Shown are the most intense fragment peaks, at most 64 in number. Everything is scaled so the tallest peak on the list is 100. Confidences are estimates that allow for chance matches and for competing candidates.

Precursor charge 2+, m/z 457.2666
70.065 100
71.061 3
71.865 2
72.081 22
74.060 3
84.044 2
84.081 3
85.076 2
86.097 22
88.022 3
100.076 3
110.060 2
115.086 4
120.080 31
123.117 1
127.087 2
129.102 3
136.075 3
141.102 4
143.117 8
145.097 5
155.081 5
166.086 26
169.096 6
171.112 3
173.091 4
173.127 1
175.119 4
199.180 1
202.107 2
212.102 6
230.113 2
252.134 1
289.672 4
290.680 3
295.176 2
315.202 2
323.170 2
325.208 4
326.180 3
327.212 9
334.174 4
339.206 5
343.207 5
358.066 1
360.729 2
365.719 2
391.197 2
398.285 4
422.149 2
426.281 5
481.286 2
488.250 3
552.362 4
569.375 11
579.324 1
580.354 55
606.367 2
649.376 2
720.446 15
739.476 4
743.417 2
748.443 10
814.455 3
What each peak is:
166.086  y1 +F
334.174  y3 +PA
391.197  y4 +G
488.250  y5 +P
743.417  y7 +RV
814.455  y8 +A
171.112  b2 +VA
327.212  b3 +R
426.281  b4 +V
580.354  b6 +PG
290.680  b6^2
339.206  b7^2 +P
748.443  b8 +A
365.719  b8-H2O^2
143.117  a2
398.285  a4
552.362  a6
720.446  a8
127.087  int(PG-CO)
141.102  int(PA-CO)
155.081  int(PG)
169.096  int(PA)
252.134  int(PGP)
323.170  int(PGPA)
70.065  P immonium
72.081  V immonium
120.080  F immonium
Assignment: VARVPGPAF
Assignment confidence: firm, 99%
Modified residues: none
Mass error: +0.6 ppm
Share of listed intensity explained: 72%
Bond coverage: 8 of 8
Taxon: Homo sapiens
Observed mass: 912.519 Da
Order not fixed by the main ion series: none

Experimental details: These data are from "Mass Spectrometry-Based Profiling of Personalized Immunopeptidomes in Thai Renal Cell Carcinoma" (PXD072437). The sample was prepared from Homo sapiens. Tissue pulverised and lysed; HLA class I complexes immunopurified with W6/32 antibody on Protein G; peptides eluted in 10% acetic acid; offline RP-HPLC into 11 pooled fractions; nano LC-MS/MS on Q Exactive, label-free. Conditions of this sample: material: kidney tumour tissue; clinical group: renal cell carcinoma; extract: HLA class I immunopeptides (W6/32 immunoprecipitation); fraction: 2. A protease was not used on the sample before the peptides were measured. Run on Q Exactive HF.